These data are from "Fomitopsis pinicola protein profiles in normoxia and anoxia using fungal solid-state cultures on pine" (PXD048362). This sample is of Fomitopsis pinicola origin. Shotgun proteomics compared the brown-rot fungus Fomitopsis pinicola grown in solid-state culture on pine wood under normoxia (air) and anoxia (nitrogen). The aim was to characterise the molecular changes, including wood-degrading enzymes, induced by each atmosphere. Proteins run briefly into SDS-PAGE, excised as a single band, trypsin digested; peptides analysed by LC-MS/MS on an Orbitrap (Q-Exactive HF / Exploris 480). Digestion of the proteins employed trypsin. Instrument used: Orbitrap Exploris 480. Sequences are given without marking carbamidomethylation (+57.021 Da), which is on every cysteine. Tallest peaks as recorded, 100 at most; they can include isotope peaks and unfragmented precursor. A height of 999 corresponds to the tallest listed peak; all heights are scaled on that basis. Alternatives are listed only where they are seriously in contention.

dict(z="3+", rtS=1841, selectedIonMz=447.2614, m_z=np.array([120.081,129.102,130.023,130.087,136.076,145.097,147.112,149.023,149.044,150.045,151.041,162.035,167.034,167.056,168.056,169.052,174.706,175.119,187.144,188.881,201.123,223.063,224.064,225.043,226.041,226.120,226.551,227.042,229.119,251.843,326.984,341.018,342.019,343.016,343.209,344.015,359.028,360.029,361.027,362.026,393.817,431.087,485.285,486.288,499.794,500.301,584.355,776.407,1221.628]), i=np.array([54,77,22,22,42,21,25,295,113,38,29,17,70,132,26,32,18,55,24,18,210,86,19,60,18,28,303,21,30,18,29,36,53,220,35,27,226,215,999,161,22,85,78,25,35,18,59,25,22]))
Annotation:
175.119 → y1
201.123 → a2
229.119 → b2
343.209 → y3
485.285 → y5
486.288 → y5 M+1
499.794 → y10(2+)
584.355 → y6
Call: DIITANKVAAPAR - 90%
Modifications: none
Theoretical neutral mass: 1338.7619 Da
Mass error: +0.3 ppm
Matched intensity: 12%
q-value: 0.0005